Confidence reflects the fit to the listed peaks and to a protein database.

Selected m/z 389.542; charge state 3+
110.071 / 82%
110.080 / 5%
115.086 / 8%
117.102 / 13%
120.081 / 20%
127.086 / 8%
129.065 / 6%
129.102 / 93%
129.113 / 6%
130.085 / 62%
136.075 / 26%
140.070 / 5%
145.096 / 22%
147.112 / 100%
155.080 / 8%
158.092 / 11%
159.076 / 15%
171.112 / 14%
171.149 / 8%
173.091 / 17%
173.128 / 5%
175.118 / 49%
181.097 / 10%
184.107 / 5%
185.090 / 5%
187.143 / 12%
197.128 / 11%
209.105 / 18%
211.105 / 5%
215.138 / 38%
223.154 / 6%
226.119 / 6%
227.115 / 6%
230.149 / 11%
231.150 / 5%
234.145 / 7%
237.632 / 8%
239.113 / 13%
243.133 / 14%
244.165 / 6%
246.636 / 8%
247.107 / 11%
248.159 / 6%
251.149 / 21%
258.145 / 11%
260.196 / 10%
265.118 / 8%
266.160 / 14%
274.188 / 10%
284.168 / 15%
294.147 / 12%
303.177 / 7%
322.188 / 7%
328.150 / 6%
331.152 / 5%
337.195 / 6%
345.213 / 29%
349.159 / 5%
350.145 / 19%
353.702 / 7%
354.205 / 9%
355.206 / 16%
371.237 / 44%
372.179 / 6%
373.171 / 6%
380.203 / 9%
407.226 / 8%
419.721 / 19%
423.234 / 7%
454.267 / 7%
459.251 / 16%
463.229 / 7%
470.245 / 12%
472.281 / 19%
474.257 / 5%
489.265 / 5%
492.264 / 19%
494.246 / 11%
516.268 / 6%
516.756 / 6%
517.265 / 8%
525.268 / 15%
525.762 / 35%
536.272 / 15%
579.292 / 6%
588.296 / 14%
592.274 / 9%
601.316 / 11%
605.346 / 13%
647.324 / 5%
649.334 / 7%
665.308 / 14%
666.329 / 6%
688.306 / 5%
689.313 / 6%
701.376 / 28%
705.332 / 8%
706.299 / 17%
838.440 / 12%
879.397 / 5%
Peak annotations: y1+ +K = 147.112 | y2+ +T = 248.159 | y3+ +P = 345.213 | y4+ +N = 459.251 | y5+ +E = 588.296 | y6+ +L = 701.376 | y7+ +H = 838.440 | y7++ = 419.721 | y8++ +T = 470.245 | y1-H2O+ = 129.102 | y1-NH3+ = 130.085 | y2-H2O+ = 230.149 | y9-H2O++ = 525.268 | y9-NH3++ = 525.762 | b2-NH3+ = 211.105 | Imm-H = 110.071
Candidate peptides:
1. VQTHLENPTK [0.99]
Mods: none | Theoretical neutral mass: 1165.6091 Da | Cleavages seen: 8 of 9 | From protein: Microphthalmia-associated transcription factor (MITF, O75030) | Position in protein: 119-128 | Taxon: Homo sapiens

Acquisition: Origin (species): Homo sapiens. Experimental condition: strain: A549; material: cell lysate immunoprecipitate; genotype: FGFR3 overexpression; extract: anti-FLAG immunoprecipitation. Digested with trypsin. Data were collected with HCD fragmentation on Orbitrap Exploris 480.